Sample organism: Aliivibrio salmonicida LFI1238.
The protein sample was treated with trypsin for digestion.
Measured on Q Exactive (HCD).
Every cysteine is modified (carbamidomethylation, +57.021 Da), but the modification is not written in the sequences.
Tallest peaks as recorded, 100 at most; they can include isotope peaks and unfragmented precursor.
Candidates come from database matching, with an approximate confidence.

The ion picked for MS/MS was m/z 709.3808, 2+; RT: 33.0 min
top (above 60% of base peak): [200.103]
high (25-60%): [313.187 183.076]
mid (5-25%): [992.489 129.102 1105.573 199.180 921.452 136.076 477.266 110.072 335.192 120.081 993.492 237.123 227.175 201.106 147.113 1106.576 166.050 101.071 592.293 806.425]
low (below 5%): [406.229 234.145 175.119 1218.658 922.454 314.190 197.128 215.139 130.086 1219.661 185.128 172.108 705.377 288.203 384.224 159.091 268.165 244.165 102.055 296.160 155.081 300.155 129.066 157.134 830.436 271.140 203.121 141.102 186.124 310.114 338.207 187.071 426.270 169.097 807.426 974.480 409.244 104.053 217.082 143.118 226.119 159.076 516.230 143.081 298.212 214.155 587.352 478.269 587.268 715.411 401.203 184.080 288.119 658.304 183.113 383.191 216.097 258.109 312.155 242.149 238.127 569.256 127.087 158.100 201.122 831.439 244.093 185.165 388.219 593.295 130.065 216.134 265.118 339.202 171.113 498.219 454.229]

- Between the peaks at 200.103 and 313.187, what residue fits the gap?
  Between the peaks lies a gap of 113.084, matching leucine or isoleucine (L/I), for which the residue mass is 113.084.

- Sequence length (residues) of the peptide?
  14 residues.

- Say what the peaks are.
  147.113 y1 +K
234.145 y2 +S
335.192 y3 +T
406.229 y4 +A
477.266 y5 +A
592.293 y6 +D
705.377 y7 +L
806.425 y8 +T
921.452 y9 +D
992.489 y10 +A
1105.573 y11 +L
1218.658 y12 +I
200.103 b2 +AQ
313.187 b3 +I
426.270 b4 +L
129.102 y1-H2O
130.086 y1-NH3
216.134 y2-H2O
388.219 y4-H2O
974.480 y10-H2O
183.076 b2-NH3
296.160 b3-NH3
409.244 b4-NH3
172.108 a2
143.081 internal AA
157.134 internal LA-CO
159.076 internal AD-CO
185.128 internal LA
187.071 internal AD
197.128 internal TL-H2O
199.180 internal IL-CO
214.155 internal QI-CO
215.139 internal TL
217.082 internal DT
227.175 internal IL
242.149 internal QI
258.109 internal DAA
288.119 internal ADT
298.212 internal ILA
300.155 internal LAD
401.203 internal LADT
101.071 immonium Q
184.080 b2-NH3 isotope
201.106 b2 isotope
314.190 b3 isotope
478.269 y5 isotope
593.295 y6 isotope
807.426 y8 isotope
922.454 y9 isotope
993.492 y10 isotope
1106.576 y11 isotope
1219.661 y12 isotope

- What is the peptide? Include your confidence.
  AQILADTLDAATSK
Probability: 99%

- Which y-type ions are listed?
  y1, y2, y3, y4, y5, y6, y7, y8, y9, y10, y11 and y12.

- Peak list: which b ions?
  b2, b3 and b4.

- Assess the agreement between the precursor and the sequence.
  A theoretical m/z of 709.3803 puts the error at +0.7 ppm.

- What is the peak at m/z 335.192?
  The ion y3 gives the peak at m/z 335.192; it corresponds to the last 3 residues (TSK), charge 1+.